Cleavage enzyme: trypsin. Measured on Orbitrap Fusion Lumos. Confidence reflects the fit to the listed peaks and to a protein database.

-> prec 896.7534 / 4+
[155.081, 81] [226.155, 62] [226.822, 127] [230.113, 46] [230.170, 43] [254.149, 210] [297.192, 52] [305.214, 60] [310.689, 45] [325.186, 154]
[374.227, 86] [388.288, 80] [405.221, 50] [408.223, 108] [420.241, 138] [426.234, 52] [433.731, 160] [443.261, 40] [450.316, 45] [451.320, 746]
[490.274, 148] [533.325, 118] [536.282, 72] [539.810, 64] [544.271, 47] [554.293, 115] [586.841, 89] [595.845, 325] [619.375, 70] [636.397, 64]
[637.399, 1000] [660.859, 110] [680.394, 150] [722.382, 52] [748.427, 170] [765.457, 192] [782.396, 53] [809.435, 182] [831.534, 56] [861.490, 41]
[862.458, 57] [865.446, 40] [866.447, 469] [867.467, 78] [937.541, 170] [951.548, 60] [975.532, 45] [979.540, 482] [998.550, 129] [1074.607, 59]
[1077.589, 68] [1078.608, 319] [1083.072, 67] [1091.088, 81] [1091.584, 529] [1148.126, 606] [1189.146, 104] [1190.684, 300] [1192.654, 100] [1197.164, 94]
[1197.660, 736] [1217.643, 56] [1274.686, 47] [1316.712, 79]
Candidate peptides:
* [TMTpro]-DLFEGLVNQNEK[TMTpro]GEIVPGVATQWK[TMTpro] [near certain]
PTMs: a TMTpro tag on the N-terminus, a TMTpro tag on K12 and a TMTpro tag on K24; Theoretical neutral mass: 3582.9868 Da; Error: -0.6 ppm; Share of listed intensity explained: 74%; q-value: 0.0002; Order not shown by the fragments: G5-L6, Q9-K12, G13-E14, P17-G18, A20-T21
Marked peaks:
ion	m/z
y1	451.32
y2	637.40
y3	765.46
y5	937.54
y8	1190.68
y8^2	595.85
b1	420.24
b2	533.33
b3	680.39
b4	809.44
b6	979.54
b7	1078.61
b8	1192.65
b12^2	998.55
b14^2	1091.58
b15^2	1148.13
b16^2	1197.66
b18^2	1274.69
y2-17^2	310.69
y3-17	748.43
y8-18^2	586.84
b14-17^2	1083.07
b16-17^2	1189.15
a6	951.55
internal-PG	155.08
internal-TQ	230.11
internal-VPG	254.15
internal-PGVA	325.19
internal-PGVAT	426.23
internal-PGVATQ	554.29
internal-EK[TMTpro]G	619.38
intact tag	305.21